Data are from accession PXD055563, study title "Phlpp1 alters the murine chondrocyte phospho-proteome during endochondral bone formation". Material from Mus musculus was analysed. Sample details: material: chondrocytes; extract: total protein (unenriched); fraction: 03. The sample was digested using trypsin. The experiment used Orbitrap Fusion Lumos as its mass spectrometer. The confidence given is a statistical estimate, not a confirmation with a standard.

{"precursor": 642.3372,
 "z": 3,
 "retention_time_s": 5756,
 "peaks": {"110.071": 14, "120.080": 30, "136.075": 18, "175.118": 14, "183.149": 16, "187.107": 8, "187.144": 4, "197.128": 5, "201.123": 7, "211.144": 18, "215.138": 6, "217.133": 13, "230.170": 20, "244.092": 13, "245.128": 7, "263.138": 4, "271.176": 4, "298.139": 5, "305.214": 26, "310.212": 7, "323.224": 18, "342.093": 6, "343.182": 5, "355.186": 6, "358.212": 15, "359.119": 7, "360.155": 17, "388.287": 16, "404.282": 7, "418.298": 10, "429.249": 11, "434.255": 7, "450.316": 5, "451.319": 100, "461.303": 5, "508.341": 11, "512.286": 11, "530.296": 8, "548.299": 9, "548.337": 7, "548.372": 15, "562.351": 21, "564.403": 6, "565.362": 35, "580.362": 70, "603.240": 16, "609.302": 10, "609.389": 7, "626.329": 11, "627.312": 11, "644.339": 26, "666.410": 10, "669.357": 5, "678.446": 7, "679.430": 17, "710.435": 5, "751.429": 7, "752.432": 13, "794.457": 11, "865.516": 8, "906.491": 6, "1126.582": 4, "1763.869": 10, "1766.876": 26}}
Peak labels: 451.32 (y1), 580.36 (y2), 679.43 (y3), 794.46 (y4), 211.14 (b2), 358.21 (b3), 429.25 (b4), 530.30 (b5), 644.34 (b6), 562.35 (y2-H2O), 512.29 (b5-H2O), 626.33 (b6-H2O), 627.31 (b6-NH3), 183.15 (a2), 217.13 (internal PF-CO), 244.09 (internal DQ), 245.13 (internal PF), 359.12 (internal DQD), 360.16 (internal PFD), 603.24 (internal PFDQD), 120.08 (imm. F), 305.21 (whole tag)
Likeliest peptide: PLFATNPFDQDVEK(+304.21) (99%)
Modified residues: a TMTpro tag on K14; Elemental formula: C82[13C]7H134N18[15N]2O27; Calculated monoisotopic mass: 1923.9903 Da; Cleavages seen: 9 of 13; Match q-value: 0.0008; Organism: Mus musculus